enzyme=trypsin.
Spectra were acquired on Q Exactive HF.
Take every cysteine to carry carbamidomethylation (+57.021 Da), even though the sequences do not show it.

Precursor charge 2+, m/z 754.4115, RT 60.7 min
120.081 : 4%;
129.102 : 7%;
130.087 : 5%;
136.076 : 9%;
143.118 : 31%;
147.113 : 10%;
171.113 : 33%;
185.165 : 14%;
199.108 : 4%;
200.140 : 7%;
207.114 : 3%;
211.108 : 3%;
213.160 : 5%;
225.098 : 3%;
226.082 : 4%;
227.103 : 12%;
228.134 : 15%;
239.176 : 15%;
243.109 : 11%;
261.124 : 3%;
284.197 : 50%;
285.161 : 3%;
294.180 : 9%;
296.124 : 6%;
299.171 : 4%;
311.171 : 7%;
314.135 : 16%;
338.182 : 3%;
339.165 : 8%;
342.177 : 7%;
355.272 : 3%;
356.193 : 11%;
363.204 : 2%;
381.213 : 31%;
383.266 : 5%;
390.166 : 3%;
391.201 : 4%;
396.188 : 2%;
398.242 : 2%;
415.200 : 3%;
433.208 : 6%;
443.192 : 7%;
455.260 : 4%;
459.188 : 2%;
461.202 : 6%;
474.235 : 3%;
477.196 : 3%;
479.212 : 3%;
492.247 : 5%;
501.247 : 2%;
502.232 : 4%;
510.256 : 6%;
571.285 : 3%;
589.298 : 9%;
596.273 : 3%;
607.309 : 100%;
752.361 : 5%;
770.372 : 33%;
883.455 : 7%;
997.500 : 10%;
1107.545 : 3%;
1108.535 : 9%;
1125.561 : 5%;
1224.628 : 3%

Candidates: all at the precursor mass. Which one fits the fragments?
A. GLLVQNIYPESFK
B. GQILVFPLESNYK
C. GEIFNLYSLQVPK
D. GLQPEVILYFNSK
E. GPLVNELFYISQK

A, i.e. GLLVQNIYPESFK.

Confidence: near certain, 99%
Fragment ions:
120.081: imm F
129.102: y1-18
130.087: y1-17
136.076: imm Y
143.118: a2
147.113: y1
171.113: b2
185.165: internal LV-28
199.108: internal PE-28
200.140: internal VQ-28
213.160: internal LV
227.103: internal PE
228.134: internal VQ
243.109: internal QN
261.124: internal YP
284.197: b3
294.180: y2
296.124: internal PES-18
314.135: internal PES
342.177: internal VQN
355.272: a4
356.193: internal QNI
363.204: y3-18
381.213: y3
383.266: b4
390.166: internal YPE
455.260: internal LVQN
461.202: internal PESF
477.196: internal YPES
492.247: y4-18
510.256: y4
589.298: y5-18
607.309: y5
752.361: y6-18
770.372: y6
883.455: y7
997.500: y8
1107.545: y9-18
1108.535: y9-17
1125.561: y9
1224.628: y10